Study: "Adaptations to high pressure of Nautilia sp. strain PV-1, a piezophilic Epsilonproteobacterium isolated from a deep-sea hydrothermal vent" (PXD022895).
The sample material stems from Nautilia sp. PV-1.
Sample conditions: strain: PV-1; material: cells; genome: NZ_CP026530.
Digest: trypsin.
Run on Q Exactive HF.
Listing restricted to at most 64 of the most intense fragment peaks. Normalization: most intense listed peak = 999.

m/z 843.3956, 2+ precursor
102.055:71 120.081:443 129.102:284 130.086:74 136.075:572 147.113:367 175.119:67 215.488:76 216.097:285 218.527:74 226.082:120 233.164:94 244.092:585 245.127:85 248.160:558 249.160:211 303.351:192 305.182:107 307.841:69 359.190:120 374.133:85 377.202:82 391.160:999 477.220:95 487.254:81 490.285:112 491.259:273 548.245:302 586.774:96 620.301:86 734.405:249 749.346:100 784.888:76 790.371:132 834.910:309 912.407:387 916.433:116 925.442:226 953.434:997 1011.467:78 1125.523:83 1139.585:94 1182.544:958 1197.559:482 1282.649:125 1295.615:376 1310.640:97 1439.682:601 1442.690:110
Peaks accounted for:
- immonium E, 102.055
- immonium F, 120.081
- y1-H2O, 129.102
- y1-NH3, 130.086
- immonium Y, 136.075
- y1, 147.113
- a2, 216.097
- b2-H2O, 226.082
- b2, 244.092
- y2, 248.160
- y3, 305.182
- b3-NH3, 374.133
- b3, 391.160
- y4, 491.259
- y5, 620.301
- y6, 749.346
- y7, 912.407
- y8, 1011.467
- y9, 1125.523
- y10, 1182.544
- y11, 1295.615
- y12, 1442.690
Candidate peptides:
1) NEFIGNVYEEWGTK, 0.99
Mods: none
Molecular formula: C77H108N18O25
Theoretical neutral mass: 1684.7733 Da
Matched intensity: 57%
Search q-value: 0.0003
Neutral mass: 1684.777 Da
Stretches of unproven order: N1-E2
Looks chimeric with: RFEDELYPFIETK (2+, m/z 843.92): y3 377.202, y4 490.285, b4 548.245, y6 734.405, b6 790.371, b7 953.434, b9 1197.559, b10 1310.640, b11 1439.682